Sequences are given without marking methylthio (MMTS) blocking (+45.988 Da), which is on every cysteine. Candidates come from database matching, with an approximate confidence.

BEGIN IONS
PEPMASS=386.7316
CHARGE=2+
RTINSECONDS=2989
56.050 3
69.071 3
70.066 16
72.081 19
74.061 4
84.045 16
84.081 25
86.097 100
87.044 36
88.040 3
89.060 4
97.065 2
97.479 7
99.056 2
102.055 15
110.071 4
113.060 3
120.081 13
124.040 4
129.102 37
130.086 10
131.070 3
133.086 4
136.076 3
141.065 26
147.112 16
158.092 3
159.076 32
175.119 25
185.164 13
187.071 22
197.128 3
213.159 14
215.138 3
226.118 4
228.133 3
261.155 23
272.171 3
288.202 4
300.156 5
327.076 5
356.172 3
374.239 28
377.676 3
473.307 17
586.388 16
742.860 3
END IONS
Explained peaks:
m/z 147.112: y1 +K
m/z 261.155: y2 +N
m/z 374.239: y3 +L
m/z 473.307: y4 +V
m/z 586.388: y5 +L
m/z 187.071: b2 +GE
m/z 300.156: b3 +L
m/z 129.102: y1-18
m/z 130.086: y1-17
m/z 159.076: a2
m/z 185.164: internal LV-28
m/z 213.159: internal LV
m/z 228.133: internal LN
m/z 72.081: immonium V
m/z 84.045: immonium E-18
m/z 84.081: immonium K-17
m/z 86.097: immonium L/I
m/z 102.055: immonium E
Sequences that fit:
  GELVLNK, 99%
PTMs: none | Calculated monoisotopic mass: 771.4491 Da | Share of listed intensity explained: 67% | Backbone bonds with an ion: 5 of 6 | From protein: AP-2 complex subunit mu (APM4, Q99186) | Location: 12-18

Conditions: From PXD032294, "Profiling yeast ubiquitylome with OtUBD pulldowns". Organism of origin: Saccharomyces cerevisiae. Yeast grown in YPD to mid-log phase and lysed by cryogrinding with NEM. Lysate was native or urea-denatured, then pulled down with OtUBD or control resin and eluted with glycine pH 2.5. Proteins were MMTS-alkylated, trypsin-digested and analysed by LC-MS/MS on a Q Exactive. Experimental condition: material: whole cell lysate, affinity pulldown eluate; medium: YPD; time: mid-exponential phase. The protease here was trypsin. The experiment used Q Exactive as its mass spectrometer.